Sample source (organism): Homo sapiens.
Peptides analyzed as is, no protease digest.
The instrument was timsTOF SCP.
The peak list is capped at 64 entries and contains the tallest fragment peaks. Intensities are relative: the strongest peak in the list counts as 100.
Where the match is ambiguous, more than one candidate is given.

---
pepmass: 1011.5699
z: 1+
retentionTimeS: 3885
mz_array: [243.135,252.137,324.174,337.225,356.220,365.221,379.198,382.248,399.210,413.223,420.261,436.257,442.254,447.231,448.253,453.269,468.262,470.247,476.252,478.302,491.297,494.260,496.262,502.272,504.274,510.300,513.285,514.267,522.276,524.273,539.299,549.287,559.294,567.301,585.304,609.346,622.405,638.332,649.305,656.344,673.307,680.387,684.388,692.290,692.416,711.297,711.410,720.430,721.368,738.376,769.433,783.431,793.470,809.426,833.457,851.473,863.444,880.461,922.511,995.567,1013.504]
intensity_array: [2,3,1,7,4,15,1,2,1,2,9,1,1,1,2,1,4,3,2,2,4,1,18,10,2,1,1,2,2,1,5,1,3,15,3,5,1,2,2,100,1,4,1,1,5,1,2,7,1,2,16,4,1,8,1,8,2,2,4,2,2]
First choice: LELPGPLMAA
Chance of being right: 99%
Mods: none; Calculated monoisotopic mass: 1010.5471 Da; Error: +15.4 ppm; Intensity explained: 66%; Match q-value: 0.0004; Protein: Protein SON (SON, P18583); Position in protein: 594-603; Organism: Homo sapiens; Measured neutral mass: 1010.563 Da; Order taken from the database: L1-E2, P6-L7
Peak identities: 656.34 y7, 496.26 internal PGPLM, 769.43 y8, 567.30 internal PGPLMA, 365.22 internal LPGP, 502.27 y5, 851.47 b8, 720.43 b7, 922.51 b9, 356.22 b3, 252.14 internal PGP, 559.29 y6, 243.14 b2, 880.46 y9-H2O, 413.22 internal PLMA, 510.30 b5, 399.21 internal GPLM, 833.46 b8-H2O, 453.27 b4